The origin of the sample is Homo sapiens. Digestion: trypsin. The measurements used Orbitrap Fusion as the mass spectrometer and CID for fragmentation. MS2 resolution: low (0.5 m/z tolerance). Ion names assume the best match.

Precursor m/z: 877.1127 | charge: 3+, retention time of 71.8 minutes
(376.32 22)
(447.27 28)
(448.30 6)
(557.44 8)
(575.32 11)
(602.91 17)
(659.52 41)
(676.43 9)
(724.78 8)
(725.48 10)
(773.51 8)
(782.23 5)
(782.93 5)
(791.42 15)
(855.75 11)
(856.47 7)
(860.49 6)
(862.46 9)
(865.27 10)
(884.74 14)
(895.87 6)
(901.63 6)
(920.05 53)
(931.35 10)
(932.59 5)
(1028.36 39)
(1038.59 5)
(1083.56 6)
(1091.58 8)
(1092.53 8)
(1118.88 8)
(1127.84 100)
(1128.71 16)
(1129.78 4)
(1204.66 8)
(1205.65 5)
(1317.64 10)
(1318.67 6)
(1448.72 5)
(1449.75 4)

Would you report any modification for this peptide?
Yes, modified as follows: a TMT 6/10/11-plex tag on the N-terminus, carbamidomethylation on C8 and a TMT 6/10/11-plex tag on K20.

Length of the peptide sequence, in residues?
Its length is 20 residues.

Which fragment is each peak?
b19++: 1127.84
b15++: 920.05
b10++: 659.52
b17++: 1028.36
y2: 447.27
y1: 376.32
b9++: 602.91
y5: 791.42
b14++: 884.74
y3: 575.32
b13++: 855.75
b7: 931.35
b10: 1317.64
y4: 676.43
y6: 862.46
b12-H2O++ or y5-H2O: 773.51
b9: 1204.66
b11++: 724.78
b8: 1091.58
b10 M+1: 1318.67
y2 M+1: 448.30
b6: 860.49
b12++: 782.23
b11: 1448.72
b9 M+1: 1205.65
b11 M+1: 1449.75

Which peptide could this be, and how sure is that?
#1 (tmt)-TASEELAC(cam)LLMDFGADTQAK(tmt) [very strong]